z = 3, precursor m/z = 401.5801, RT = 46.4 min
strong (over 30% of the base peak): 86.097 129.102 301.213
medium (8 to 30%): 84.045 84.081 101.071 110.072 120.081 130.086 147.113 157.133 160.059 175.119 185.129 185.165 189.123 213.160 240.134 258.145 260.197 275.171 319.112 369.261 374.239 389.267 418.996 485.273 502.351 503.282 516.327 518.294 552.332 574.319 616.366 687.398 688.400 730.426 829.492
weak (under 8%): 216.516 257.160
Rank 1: VLRFIAEVQK, confident, 99%
PTMs: none
Chemical formula: C56H95N15O14
Calculated monoisotopic mass: 1201.7183 Da
Precursor mass error: +0.1 ppm
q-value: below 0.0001
Taxon: Mus musculus
Stretches of unproven order: none
Fragment assignments: y(1) +K at 147.11, y(2) +Q at 275.17, y(3) +V at 374.24, y(4) +E at 503.28, y(5) +A at 574.32, y(6) +I at 687.40, y(9)++ +LRF at 552.33, b(2) +VL at 213.16, b(3) +R at 369.26, b(4) +F at 516.33, b(7) +IAE at 829.49, y(1)-H2O at 129.10, y(1)-NH3 at 130.09, y(2)-H2O at 257.16, y(2)-NH3 at 258.15, y(4)-H2O at 485.27, a(2) at 185.17, int. IA-CO at 157.13, int. IA at 185.13, Imm-E-H2O at 84.05, Imm-K-NH3 at 84.08, Imm-L/I at 86.10, Imm-Q at 101.07, Imm-F at 120.08

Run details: This one is from Mus musculus. Sample conditions: strain: NRAS-mutated mouse melanoma cells; material: cultured melanoma cells; medium: HAM F-12 with 10% fetal bovine serum; extract: anti-ARAF immunoprecipitation, on-bead tryptic digest. Cleavage enzyme: trypsin. These are HCD spectra acquired on Q Exactive HF-X.